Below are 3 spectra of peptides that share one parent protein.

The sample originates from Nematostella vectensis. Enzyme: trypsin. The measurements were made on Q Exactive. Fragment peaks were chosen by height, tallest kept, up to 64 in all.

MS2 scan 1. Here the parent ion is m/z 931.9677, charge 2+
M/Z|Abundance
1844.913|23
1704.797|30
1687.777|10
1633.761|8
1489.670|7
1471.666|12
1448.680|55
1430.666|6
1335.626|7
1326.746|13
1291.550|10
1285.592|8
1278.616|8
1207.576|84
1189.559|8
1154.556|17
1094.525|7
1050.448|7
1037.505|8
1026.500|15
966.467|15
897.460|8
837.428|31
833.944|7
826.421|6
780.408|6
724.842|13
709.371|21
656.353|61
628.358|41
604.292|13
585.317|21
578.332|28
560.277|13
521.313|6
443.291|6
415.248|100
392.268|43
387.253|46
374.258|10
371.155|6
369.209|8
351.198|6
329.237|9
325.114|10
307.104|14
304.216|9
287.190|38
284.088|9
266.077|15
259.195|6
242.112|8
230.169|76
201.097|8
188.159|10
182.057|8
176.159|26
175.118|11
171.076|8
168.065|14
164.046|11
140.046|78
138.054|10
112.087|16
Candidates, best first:
1) [+229.1629]-GQP[+15.9949]GAP[+15.9949]GAEGAM[+15.9949]GEK[+229.1629] (confidence 90%)
Peaks accounted for: int(P[+15.9949]G) 171.076; cleaved tag 230.169; int(QP[+15.9949]) 242.112; a1 259.195; b1 287.190; int(P[+15.9949]GAE) 371.155; a2 387.253; b2 415.248; b4 585.317; y10 2+ 604.292; a5 628.358; b5 656.353; y4 709.371; y13 2+ 724.842; y5 780.408; b7 826.421; y6 837.428; b8 897.460; y7 966.467; b9 1026.500; y8 1037.505; y9 1094.525; b11 1154.556; y10-H2O 1189.559; y10 1207.576; y11 1278.616; y12 1335.626; y13-H2O 1430.666; y13 1448.680

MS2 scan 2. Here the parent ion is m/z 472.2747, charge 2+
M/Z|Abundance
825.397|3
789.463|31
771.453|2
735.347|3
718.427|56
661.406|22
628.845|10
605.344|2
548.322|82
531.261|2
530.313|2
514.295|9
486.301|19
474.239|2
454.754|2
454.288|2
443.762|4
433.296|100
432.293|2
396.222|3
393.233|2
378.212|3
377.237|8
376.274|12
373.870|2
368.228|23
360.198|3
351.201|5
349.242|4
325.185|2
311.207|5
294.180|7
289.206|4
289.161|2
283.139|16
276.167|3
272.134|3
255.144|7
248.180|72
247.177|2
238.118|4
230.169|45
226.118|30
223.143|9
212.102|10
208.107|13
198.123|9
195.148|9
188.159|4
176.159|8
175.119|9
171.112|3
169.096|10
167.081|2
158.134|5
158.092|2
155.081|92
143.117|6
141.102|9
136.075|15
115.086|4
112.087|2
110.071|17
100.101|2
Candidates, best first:
1) GPAGLDGK[+229.1629] (confidence 99%)
Peaks accounted for: int(PA-CO) 141.102; int(GL-CO) 143.117; b2 155.081; int(PA) 169.096; int(GL) 171.112; a3 198.123; b3-H2O 208.107; b3 226.118; cleaved tag 230.169; a4 255.144; b4 283.139; y5-NH3 2+ 351.201; a5 368.228; y1 376.274; b5-H2O 378.212; b5 396.222; y2 433.296; y7 2+ 443.762; y3-H2O 530.313; y3 548.322; y4 661.406; y5 718.427; y6-H2O 771.453; y6 789.463

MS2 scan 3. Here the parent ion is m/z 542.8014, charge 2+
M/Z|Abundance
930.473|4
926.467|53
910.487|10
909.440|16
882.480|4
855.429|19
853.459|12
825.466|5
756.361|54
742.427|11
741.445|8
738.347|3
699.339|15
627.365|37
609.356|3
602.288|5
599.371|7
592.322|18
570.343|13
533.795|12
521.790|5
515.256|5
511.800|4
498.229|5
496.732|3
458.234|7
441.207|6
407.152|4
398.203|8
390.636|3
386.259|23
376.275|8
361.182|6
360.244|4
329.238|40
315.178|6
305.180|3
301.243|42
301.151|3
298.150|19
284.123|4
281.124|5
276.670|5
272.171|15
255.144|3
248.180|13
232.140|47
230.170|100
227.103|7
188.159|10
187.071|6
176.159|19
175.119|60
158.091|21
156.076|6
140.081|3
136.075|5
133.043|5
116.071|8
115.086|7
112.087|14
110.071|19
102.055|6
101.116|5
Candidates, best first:
1) [+229.1629]-VGPSGPQ[+0.9840]GR (confidence 99%)
Peaks accounted for: immonium R-NH3 112.087; y1-NH3 158.091; y1 175.119; int(Q[+0.9840]G) 187.071; int(PQ[+0.9840]) 227.103; cleaved tag 230.170; y2 232.140; int(GPQ[+0.9840]) 284.123; a1 301.243; b1 329.238; y3 361.182; b2 386.259; y4-NH3 441.207; y4 458.234; y5-NH3 498.229; y5 515.256; precursor-H2O 2+ 533.795; b4 570.343; a5 599.371; y6 602.288; b5-H2O 609.356; b5 627.365; y7 699.339; y8-H2O 738.347; y8 756.361; a7 825.466; b7 853.459; a8 882.480; b8 910.487

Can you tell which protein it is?
Fibrillar collagen NC1 domain-containing protein (NEMVEDRAFT_v1g240903, A7RV65).